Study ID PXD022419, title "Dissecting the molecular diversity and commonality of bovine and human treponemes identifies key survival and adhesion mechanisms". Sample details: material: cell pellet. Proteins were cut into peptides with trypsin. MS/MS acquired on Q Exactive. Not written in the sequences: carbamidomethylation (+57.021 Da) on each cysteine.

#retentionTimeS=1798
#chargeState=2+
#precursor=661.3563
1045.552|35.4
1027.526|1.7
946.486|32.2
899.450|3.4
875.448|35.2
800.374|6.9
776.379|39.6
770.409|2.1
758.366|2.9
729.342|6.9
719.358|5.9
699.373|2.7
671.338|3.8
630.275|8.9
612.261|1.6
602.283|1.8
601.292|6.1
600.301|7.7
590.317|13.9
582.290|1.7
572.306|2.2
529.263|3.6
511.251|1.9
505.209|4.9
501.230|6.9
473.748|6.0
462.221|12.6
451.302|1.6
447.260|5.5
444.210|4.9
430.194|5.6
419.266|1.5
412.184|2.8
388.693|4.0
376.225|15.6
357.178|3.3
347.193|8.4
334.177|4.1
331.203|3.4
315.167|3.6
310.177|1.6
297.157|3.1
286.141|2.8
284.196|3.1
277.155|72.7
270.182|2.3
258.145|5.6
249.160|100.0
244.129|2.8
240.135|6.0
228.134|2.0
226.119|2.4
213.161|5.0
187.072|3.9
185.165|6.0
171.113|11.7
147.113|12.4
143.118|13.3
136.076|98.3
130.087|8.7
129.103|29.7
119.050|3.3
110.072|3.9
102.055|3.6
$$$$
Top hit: YLVAVGEKDAEK
Confidence: 0.99
Modified residues: none
Elemental formula: C59H96N14O20
Share of listed intensity explained: 86%
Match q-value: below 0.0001
Source protein: Small ribosomal subunit protein bS20 (rpsT, A0A0B7GX13)
Measured neutral mass: 1320.698 Da
Residues whose order the peaks leave open: Y1-L2, A10-E11
Marked peaks:
249.160	a2+
136.076	imm. Y
277.155	b2+
776.379	y7+
1045.552	y10+
875.448	y8+
946.486	y9+
129.103	y1-H2O+
376.225	b3+
590.317	y5+
143.118	internal-VA-CO
462.221	y4+
147.113	y1+
171.113	internal-VA
130.087	y1-NH3+
347.193	y3+
473.748	y9++
185.165	internal-LV-CO
719.358	y6+
430.194	internal-GEKD
258.145	y2-H2O+
447.260	b4+
213.161	internal-LV
444.210	y4-H2O+
388.693	y7++
187.072	internal-GE
102.055	imm. E
315.167	internal-GEK
357.178	internal-AVGE
284.196	internal-LVA
297.157	internal-GEK-H2O
758.366	y7-H2O+
244.129	internal-KD
286.141	internal-VGE
270.182	internal-VAV
572.306	y5-H2O+
228.134	internal-AVG
419.266	a4+